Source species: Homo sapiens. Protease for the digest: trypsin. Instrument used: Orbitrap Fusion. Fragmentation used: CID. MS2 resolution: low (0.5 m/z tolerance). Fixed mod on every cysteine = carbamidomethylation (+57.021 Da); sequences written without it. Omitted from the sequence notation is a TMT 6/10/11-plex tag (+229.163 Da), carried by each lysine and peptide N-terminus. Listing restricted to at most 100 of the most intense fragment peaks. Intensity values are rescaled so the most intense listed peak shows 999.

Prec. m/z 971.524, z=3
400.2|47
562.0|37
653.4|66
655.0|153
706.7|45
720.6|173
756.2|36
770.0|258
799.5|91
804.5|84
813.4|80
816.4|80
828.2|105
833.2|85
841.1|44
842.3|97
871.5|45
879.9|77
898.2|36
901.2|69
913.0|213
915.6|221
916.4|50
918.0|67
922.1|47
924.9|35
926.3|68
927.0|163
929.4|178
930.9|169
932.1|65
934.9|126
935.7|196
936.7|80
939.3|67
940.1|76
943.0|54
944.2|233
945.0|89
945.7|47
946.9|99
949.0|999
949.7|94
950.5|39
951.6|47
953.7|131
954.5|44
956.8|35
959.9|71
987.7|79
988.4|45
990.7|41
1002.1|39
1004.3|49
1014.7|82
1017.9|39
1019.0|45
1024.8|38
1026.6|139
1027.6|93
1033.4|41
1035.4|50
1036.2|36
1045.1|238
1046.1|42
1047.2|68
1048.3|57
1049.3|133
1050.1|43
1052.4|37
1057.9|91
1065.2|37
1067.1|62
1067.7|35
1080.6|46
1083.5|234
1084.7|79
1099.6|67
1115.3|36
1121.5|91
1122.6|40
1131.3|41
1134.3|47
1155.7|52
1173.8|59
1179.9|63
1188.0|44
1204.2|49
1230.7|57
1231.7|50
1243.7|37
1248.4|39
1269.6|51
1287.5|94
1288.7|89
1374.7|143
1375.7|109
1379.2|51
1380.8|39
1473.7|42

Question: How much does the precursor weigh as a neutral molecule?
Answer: 2911.550 Da, the result of (m/z minus 1.00728) times 3.

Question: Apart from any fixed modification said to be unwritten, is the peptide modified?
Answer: No, there is none to report.

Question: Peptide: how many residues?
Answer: A total of 20 residues.

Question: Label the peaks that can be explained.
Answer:
- y3 +NYK, 653.4
- y4 +Y, 816.4
- y5 +I, 929.4
- y6 +P, 1026.6
- y7 +G, 1083.5
- y8 +F, 1230.7
- y9 +G, 1287.5
- y10 +S, 1374.7
- y11 +V, 1473.7
- y17^2, 1057.9
- b3 +KPD, 799.5
- b8^2, 655.0
- b9^2 +M, 720.6
- b10^2 +V, 770.0
- b11^2 +S, 813.4
- b12^2 +G, 842.3
- b13^2 +F, 915.6
- b14^2 +G, 944.2
- b16^2 +PI, 1049.3
- b11-H2O^2, 804.5
- b12-H2O^2, 833.2
- b14-H2O^2, 934.9
- b17-H2O^2, 1121.5
- y6+i, 1027.6
- y7+i, 1084.7
- y8+i, 1231.7
- y9+i, 1288.7
- y10+i, 1375.7

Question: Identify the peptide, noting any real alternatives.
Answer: {"KPDVSHGEMVSGFGPIYNYK": "firm"}

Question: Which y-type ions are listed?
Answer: y3, y4, y5, y6, y7, y8, y9, y10, y11 and y17.

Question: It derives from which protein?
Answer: C4b-binding protein alpha chain (C4BPA, P04003), residues 241 to 260.